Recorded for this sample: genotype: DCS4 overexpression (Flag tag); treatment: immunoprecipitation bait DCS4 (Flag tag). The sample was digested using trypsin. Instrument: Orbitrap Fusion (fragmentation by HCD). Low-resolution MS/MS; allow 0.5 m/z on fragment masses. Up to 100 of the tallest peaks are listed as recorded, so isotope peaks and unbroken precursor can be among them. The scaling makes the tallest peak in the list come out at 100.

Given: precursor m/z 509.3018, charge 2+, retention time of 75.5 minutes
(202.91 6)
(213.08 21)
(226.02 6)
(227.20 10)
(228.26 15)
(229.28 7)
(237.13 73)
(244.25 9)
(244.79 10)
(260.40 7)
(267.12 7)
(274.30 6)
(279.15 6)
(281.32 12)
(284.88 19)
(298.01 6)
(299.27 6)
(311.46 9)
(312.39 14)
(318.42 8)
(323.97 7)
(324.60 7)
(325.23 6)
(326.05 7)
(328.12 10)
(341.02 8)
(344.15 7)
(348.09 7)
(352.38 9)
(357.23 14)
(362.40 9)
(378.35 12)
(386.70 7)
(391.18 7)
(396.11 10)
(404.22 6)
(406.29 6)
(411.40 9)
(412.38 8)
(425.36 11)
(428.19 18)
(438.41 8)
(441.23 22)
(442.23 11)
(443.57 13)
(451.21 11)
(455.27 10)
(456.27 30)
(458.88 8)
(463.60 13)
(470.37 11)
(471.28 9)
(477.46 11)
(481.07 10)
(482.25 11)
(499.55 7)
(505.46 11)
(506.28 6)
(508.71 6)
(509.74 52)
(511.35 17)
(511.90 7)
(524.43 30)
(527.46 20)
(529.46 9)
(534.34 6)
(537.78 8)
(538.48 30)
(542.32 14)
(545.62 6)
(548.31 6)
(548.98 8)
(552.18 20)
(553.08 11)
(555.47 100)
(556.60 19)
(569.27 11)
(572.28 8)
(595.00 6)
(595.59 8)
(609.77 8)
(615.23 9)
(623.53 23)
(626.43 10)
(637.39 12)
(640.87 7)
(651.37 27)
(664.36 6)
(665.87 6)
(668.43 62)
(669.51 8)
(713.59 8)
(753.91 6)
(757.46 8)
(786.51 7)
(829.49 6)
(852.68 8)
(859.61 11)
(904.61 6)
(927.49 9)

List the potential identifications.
{"IVVENILAF": "99%"}

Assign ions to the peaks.
213.08 [b2], 237.13 [y2], 312.39 [b3], 441.23 [b4], 555.47 [b5], 556.60 [b5+i], 651.37 [b6-NH3], 668.43 [b6], 669.51 [b6+i], 852.68 [b8], 904.61 [y8]

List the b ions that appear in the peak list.
b2, b3, b4, b5, b6 and b8.